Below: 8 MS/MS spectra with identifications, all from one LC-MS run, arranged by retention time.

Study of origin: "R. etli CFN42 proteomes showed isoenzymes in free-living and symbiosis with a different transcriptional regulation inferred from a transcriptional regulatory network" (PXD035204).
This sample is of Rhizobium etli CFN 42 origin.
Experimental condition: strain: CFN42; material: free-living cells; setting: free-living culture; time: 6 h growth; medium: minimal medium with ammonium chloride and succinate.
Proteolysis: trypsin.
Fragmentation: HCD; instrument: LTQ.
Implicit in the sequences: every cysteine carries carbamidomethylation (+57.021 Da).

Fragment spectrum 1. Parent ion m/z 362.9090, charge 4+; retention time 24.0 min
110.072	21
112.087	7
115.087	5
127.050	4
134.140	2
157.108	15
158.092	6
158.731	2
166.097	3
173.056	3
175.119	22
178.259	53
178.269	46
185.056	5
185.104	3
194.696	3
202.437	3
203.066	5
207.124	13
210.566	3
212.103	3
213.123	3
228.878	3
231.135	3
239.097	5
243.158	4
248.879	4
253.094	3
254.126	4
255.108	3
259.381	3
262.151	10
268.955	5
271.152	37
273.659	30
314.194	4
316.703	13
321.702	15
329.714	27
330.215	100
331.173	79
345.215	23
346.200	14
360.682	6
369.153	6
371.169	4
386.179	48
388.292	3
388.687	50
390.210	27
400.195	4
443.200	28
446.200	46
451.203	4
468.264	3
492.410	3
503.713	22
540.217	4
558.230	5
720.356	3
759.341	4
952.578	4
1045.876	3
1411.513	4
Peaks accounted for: y1+ = 175.119, y2+ = 262.151, y4+ = 390.210, y5++ = 273.659, y6++ = 331.173, y7++ = 388.687, y8++ = 446.200, y9++ = 503.713, b2+ = 271.152, b3+ = 386.179, b4+ = 443.200, b5+ = 558.230, y1-H2O+ = 157.108, y1-NH3+ = 158.092, y7-NH3+ = 759.341, b2-NH3+ = 254.126, b3-NH3+ = 369.153, b5-H2O+ = 540.217, a2+ = 243.158, int DG = 173.056, int DRGA = 400.195, immonium R-NH3 = 112.087
Peptide call: RNDGDDDDRGASR
Confidence: 99%
Share of listed intensity explained: 51%
From protein: Translation initiation factor IF-2 (infB, Q2KDZ5)
Taxon: Rhizobium etli

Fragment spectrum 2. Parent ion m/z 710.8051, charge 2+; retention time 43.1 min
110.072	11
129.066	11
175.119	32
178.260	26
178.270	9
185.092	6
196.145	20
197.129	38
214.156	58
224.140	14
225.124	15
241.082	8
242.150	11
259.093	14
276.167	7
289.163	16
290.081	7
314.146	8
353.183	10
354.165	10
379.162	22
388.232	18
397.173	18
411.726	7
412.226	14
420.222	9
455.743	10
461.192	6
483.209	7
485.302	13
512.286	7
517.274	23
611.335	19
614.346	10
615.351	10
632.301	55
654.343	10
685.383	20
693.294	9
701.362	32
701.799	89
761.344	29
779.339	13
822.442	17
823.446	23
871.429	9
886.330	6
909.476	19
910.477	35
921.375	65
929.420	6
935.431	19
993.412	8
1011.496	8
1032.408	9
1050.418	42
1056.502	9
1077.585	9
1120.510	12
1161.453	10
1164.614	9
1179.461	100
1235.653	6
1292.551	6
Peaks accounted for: y1+ = 175.119, y2+ = 289.163, y3+ = 388.232, y4+ = 517.274, y5+ = 632.301, y6+ = 761.344, y7+ = 921.375, y7++ = 461.192, y8+ = 1050.418, y9+ = 1179.461, y10+ = 1292.551, b2+ = 242.150, y8-H2O+ = 1032.408, y9-H2O+ = 1161.453, b2-H2O+ = 224.140, b2-NH3+ = 225.124, b3-H2O+ = 353.183, b3-NH3+ = 354.165, b4-NH3+ = 483.209, b7-H2O+ = 886.330, a2+ = 214.156, p-H2O++ = 701.799, int EE-H2O = 241.082, int EE = 259.093, int EC = 290.081
Peptide call: QIEECEDEVNR
Confidence: 99%
Share of listed intensity explained: 55%
From protein: Hypothetical conserved protein (RHE_CH02816, Q2K6F2)
Taxon: Rhizobium etli

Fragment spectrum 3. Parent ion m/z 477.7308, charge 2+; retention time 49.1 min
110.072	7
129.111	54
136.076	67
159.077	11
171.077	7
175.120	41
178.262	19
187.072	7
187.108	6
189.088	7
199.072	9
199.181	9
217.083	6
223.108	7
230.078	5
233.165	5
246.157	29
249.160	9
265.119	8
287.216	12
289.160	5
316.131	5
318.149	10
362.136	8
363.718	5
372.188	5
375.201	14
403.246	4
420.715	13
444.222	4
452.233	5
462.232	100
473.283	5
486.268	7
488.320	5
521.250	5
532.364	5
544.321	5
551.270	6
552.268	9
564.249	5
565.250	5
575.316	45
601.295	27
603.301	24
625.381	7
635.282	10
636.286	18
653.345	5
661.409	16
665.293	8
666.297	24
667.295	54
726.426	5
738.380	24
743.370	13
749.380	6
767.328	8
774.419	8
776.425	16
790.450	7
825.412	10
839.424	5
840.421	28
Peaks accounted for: y1+ = 175.120, y2+ = 246.157, y3+ = 375.201, y4+ = 462.232, y5+ = 575.316, y6+ = 738.380, y7+ = 825.412, b2+ = 217.083, y4-H2O+ = 444.222, y4-NH3++ = 223.108, b2-H2O+ = 199.072, b3-H2O+ = 362.136, a2+ = 189.088, immonium Y = 136.076
Peptide call: ESYLSEAR
Confidence: 99%
Share of listed intensity explained: 40%
From protein: Methylcrotonoyl-CoA carboxylase biotinylated subunit protein (mccB, Q2K1B0)
Taxon: Rhizobium etli

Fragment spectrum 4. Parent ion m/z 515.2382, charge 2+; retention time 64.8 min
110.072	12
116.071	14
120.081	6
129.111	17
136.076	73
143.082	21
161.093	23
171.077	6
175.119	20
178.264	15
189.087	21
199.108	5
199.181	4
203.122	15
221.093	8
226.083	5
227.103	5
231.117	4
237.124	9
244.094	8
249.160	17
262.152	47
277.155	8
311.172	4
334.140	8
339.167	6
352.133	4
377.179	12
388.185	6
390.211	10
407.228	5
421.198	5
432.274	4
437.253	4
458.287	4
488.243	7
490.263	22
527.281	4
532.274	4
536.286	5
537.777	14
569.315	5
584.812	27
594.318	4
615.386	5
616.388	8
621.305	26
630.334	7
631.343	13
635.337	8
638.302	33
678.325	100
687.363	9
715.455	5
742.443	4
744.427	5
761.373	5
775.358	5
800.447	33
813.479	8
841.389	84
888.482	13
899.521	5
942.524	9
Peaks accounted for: y1+ = 175.119, y2+ = 262.152, y3+ = 377.179, y4+ = 490.263, y5+ = 621.305, y6+ = 678.325, y7+ = 841.389, y7++ = 421.198, b2+ = 189.087, y4-NH3++ = 237.124, b2-H2O+ = 171.077, b3-H2O+ = 334.140, a2+ = 161.093, int YG = 221.093, int YGM = 352.133, immonium Y = 136.076
Peptide call: STYGMLDSR
Confidence: 99%
Share of listed intensity explained: 51%
From protein: Acyl-CoA dehydrogenase protein (aidB, Q2K9P4)
Taxon: Rhizobium etli

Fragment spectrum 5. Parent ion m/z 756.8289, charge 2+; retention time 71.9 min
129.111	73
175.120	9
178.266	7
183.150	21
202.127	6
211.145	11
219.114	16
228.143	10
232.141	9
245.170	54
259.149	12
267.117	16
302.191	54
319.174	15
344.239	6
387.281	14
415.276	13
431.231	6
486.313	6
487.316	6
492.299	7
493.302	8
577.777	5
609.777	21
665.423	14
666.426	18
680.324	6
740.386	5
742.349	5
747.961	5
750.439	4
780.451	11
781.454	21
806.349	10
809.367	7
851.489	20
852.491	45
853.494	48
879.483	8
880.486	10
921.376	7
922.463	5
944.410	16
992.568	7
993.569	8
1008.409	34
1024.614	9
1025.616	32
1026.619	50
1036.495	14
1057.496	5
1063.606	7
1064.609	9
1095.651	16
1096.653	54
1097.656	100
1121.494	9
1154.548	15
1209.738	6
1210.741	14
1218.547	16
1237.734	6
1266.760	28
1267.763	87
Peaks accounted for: y1+ = 175.120, y7+ = 806.349, y8+ = 921.376, y9+ = 1008.409, y10+ = 1121.494, y11+ = 1218.547, y11++ = 609.777, y7-CH4SO+ = 742.349, y9-CH4SO+ = 944.410, y10-CH4SO+ = 1057.496, y11-CH4SO+ = 1154.548, y11-CH4SO++ = 577.777, a2+ = 267.117
Peptide call: YMPLSDGSM(+15.99)NPER
Confidence: 90%
Share of listed intensity explained: 14%
From protein: Glutamate synthase [NADPH] large chain (gltB, Q2K4B4)
Taxon: Rhizobium etli

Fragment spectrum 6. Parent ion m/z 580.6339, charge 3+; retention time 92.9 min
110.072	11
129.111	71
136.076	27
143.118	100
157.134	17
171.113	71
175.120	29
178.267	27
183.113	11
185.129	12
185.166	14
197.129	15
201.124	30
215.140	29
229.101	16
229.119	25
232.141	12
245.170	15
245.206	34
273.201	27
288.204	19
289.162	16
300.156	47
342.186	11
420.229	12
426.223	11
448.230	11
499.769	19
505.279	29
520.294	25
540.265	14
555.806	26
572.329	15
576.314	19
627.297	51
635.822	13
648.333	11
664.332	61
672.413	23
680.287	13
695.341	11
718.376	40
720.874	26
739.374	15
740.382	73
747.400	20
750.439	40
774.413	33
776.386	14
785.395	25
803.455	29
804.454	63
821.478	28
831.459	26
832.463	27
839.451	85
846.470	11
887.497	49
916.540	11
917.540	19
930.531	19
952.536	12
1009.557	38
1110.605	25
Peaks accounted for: y1+ = 175.120, y2+ = 232.141, y3+ = 289.162, y4+ = 426.223, y5+ = 540.265, y6+ = 627.297, y7+ = 740.382, y8+ = 839.451, y8++ = 420.229, y9+ = 952.536, y10+ = 1009.557, y10++ = 505.279, y11+ = 1110.605, y11++ = 555.806, y12++ = 635.822, y13++ = 664.332, y14++ = 720.874, y15++ = 785.395, b2+ = 171.113, b3+ = 300.156, y15-H2O++ = 776.386, a2+ = 143.118, int LS-H2O = 183.113, int LS = 201.124, int VE = 229.119, immonium H = 110.072
Peptide call: AVEIGCTGIVLSNHGGR
Confidence: 99%
Share of listed intensity explained: 49%
From protein: L-lactate dehydrogenase (Cytochrome) protein (lldD1, Q2KD39)
Taxon: Rhizobium etli

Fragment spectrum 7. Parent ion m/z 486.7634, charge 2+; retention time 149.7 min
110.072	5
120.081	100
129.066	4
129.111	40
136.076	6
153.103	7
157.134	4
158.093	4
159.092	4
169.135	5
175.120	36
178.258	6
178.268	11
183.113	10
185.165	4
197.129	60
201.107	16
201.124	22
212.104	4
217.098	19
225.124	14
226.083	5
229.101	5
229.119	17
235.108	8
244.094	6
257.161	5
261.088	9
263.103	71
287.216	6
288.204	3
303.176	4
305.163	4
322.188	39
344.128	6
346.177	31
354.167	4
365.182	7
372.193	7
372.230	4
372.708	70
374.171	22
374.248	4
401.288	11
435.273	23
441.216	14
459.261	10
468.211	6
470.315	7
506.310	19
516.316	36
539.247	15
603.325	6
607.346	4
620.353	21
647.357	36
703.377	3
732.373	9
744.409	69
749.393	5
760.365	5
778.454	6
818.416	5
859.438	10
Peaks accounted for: y1+ = 175.120, y2+ = 288.204, y3+ = 401.288, y4+ = 516.316, y5+ = 647.357, y6+ = 744.409, y6++ = 372.708, y7+ = 859.438, b2+ = 229.119, y1-NH3+ = 158.093, a2+ = 201.124, int DPM = 344.128
Peptide call: IDPMDLLR
Confidence: 99%
Share of listed intensity explained: 31%
From protein: Probable cytochrome p450 protein (RHE_CH00051, Q2KE52)
Taxon: Rhizobium etli

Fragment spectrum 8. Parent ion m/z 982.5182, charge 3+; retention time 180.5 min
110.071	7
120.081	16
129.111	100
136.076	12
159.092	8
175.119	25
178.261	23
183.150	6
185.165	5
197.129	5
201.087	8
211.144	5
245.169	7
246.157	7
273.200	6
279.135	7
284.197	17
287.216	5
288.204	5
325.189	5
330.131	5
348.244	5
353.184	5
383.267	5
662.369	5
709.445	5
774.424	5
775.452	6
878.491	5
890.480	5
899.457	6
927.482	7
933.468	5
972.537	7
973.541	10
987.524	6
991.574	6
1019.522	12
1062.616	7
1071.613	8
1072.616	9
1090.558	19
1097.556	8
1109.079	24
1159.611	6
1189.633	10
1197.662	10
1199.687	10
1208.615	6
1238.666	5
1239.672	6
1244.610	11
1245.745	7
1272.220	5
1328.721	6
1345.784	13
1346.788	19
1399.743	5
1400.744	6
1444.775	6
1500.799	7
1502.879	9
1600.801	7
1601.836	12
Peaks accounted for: y1+ = 175.119, y2+ = 246.157, y8+ = 878.491, y9+ = 991.574, y10+ = 1062.616, y11+ = 1199.687, y12+ = 1328.721, y13+ = 1399.743, y14+ = 1500.799, y15+ = 1601.836, y21++ = 1109.079, y22++ = 1159.611, y27++ = 1444.775, b3+ = 284.197, b4+ = 383.267, b16-NH3+ = 1600.801, b18-H2O++ = 933.468, immonium H = 110.071, immonium F = 120.081, y13+ isotope = 1400.744
Peptide call: GIIVMNTPFGNSITTAEHAIALMFAVAR
Confidence: 99%
Share of listed intensity explained: 30%
From protein: D-3-phosphoglycerate dehydrogenase (serA, Q2K4M6)
Taxon: Rhizobium etli